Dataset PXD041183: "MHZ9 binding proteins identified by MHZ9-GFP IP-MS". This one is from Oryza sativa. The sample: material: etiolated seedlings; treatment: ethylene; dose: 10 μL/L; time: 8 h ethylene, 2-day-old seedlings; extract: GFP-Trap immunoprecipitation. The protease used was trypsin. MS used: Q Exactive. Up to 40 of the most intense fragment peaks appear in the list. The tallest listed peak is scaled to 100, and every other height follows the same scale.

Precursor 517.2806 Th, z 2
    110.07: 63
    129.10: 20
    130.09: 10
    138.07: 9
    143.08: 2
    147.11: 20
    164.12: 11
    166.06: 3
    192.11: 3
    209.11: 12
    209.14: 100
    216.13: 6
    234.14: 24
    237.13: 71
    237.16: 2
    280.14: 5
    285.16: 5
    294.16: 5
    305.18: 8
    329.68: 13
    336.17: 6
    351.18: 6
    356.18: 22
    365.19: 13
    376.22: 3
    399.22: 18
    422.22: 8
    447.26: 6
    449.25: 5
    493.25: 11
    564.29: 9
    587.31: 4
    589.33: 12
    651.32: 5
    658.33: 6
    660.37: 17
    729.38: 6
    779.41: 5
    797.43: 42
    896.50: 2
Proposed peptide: HVHAAAAAASK - 99%
Modifications: none
Molecular formula: C44H72N16O13
Calculated monoisotopic mass: 1032.5465 Da
Explained intensity: 85%
Organism: Oryza sativa
Precursor neutral mass: 1032.547 Da
Residues the ladder does not order: none
Annotation: 110.07: immonium H, 129.10: y1-H2O, 130.09: y1-NH3, 143.08: AA internal, 147.11: y1, 209.14: a2, 216.13: y2-H2O, 234.14: y2, 237.13: b2, 280.14: HAA internal, 285.16: AAAA internal, 294.16: b6(2+), 305.18: y3, 329.68: b7(2+), 351.18: HAAA internal, 356.18: b3-H2O, 365.19: b8(2+), 376.22: y4, 399.22: y9(2+), 447.26: y5, 587.31: b6, 589.33: y7, 660.37: y8, 729.38: b8, 779.41: y9-H2O, 797.43: y9, 896.50: y10